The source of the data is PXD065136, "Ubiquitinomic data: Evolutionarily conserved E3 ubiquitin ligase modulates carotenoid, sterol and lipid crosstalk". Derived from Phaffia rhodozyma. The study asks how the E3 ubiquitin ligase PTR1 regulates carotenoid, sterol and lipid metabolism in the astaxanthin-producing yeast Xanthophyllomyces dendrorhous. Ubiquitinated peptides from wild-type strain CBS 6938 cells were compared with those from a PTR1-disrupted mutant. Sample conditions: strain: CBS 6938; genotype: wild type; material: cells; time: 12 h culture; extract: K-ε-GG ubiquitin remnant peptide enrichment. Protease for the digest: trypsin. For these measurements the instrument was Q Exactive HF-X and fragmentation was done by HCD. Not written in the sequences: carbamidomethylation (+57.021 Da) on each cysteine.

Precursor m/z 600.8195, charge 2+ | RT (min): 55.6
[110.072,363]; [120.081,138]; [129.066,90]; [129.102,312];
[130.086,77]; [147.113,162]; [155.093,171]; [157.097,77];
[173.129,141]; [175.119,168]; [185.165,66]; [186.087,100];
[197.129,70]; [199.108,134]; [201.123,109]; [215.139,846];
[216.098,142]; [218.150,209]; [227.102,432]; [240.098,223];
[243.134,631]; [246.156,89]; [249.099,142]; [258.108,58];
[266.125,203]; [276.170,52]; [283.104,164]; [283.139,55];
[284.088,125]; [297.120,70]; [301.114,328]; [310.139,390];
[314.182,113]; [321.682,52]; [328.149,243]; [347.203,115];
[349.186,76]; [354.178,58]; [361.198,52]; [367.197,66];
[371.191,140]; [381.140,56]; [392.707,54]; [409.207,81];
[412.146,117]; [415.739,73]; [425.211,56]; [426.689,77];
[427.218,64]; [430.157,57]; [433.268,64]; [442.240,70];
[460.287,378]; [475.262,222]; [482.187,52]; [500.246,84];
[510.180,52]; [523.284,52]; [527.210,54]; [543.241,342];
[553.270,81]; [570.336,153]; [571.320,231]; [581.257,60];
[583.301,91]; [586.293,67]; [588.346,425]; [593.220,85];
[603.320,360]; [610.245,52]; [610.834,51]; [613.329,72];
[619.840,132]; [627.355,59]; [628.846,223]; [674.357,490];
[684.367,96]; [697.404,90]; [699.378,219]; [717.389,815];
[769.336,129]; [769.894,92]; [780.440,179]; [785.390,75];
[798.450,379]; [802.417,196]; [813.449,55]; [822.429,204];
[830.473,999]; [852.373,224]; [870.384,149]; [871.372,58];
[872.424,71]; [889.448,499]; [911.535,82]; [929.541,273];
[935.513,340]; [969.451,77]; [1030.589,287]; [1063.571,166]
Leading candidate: HQIANAMLFR [0.90]
Modified residues: none; Formula: C53H85N17O13S; Calculated monoisotopic mass: 1199.6233 Da; Intensity explained: 10%; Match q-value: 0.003; Protein match: deoxyhypusine synthase (A0A0F7SW95); Neutral mass: 1199.624 Da; Order not fixed by the main ion series: A4-F9
Peak labels:
110.072: imm H
120.081: imm F
175.119: y1
249.099: b2-17
266.125: b2
361.198: b3-18
822.429: y7
935.513: y8
1063.571: y9